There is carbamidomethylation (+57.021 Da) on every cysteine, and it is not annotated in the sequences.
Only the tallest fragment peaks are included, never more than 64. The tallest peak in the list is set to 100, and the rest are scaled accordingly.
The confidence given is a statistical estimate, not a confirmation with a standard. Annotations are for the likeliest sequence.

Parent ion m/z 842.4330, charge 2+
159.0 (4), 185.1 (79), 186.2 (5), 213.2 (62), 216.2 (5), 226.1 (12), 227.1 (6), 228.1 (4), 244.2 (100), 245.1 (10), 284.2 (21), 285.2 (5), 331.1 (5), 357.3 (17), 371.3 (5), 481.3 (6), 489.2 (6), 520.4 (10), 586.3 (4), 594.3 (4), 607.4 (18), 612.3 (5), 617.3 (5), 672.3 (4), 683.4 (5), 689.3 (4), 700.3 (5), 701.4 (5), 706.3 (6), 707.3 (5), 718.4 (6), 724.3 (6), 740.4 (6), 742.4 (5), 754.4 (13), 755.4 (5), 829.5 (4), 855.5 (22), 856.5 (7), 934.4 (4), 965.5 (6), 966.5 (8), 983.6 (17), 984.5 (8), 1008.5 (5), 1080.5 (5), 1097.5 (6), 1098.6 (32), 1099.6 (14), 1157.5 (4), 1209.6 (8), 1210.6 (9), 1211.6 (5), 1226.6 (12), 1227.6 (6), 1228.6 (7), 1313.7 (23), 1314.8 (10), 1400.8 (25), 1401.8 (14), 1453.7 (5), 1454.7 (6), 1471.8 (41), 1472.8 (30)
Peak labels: y2+ +PK (244.2); y3+ +I (357.3); y4+ +Y (520.4); y5+ +S (607.4); y6+ +F (754.4); y7+ +T (855.5); y8+ +Q (983.6); y9+ +D (1098.6); y10+ +Q (1226.6); y11+ +S (1313.7); y12+ +S (1400.8); y13+ +A (1471.8); b2+ +VI (213.2); b3+ +A (284.2); b4+ +S (371.3); b6+ +SQ (586.3); b8+ +DQ (829.5); y2-H2O+ (226.1); y8-H2O+ (965.5); y8-NH3+ (966.5); y9-H2O+ (1080.5); y10-NH3+ (1209.6); y13-H2O+ (1453.7); y13-NH3+ (1454.7); b7-H2O+ (683.4); a2+ (185.1); y6+ iso1 (755.4); y7+ iso1 (856.5); y8+ iso1 (984.5); y9+ iso1 (1099.6); y10+ iso1 (1227.6); y11+ iso1 (1314.8); y12+ iso1 (1401.8); y13+ iso1 (1472.8)
Assignment: VIASSQDQTFSYIPK [99%]
Mods: none; Molecular formula: C76H118N18O25; Calculated monoisotopic mass: 1682.8516 Da; Mass error: -0.1 ppm; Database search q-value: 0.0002; Measured neutral mass: 1682.851 Da; Order not shown by the fragments: V1-I2, P14-K15

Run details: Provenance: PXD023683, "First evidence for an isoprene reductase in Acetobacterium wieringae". Conditions of this sample: organism: enrichment culture (Acetobacterium wieringae and Comamonas sp.); material: cells; medium: H2/bicarbonate minimal medium; treatment: isoprene; time: 10 days. Digestion protease: trypsin. MS/MS on Orbitrap Fusion Lumos, fragmentation by HCD. Fragment masses are of low resolution, good to about 0.5 m/z.